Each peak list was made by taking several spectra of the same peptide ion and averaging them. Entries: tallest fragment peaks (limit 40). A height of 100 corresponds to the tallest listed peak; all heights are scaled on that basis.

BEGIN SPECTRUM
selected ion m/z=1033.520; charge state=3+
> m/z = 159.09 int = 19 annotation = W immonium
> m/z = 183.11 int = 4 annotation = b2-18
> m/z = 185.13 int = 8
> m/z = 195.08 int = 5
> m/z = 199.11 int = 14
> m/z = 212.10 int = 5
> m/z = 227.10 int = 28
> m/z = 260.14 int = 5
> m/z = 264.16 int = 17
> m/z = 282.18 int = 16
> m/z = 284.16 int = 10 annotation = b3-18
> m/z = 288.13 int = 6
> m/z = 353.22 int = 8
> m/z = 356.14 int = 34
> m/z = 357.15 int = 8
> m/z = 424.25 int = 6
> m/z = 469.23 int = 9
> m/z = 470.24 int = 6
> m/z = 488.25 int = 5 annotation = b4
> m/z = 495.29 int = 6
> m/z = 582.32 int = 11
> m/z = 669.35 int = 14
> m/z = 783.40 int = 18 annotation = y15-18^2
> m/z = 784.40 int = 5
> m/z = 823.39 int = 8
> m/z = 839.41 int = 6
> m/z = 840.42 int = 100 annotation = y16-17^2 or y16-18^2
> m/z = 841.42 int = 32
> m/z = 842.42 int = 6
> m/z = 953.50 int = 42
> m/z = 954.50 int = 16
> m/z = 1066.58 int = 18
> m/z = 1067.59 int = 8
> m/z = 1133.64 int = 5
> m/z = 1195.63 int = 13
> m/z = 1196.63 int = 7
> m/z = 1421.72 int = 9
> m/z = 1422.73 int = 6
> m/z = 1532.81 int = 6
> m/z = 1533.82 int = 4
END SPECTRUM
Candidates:
- ISTWLELM[Carbamidomethyl]KADGINPEELLGDSSAAAPR[Carbamidomethyl], 0.25
- ISTWLELMK[Carbamidomethyl]ADGINPEELLGDSSAAAPR[Carbamidomethyl], 0.15
Too few site-determining ions to place the modification firmly.

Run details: The specimen is from Escherichia coli. Ion dissociation was performed by HCD. The fragment scans are low resolution (about ±0.5 m/z).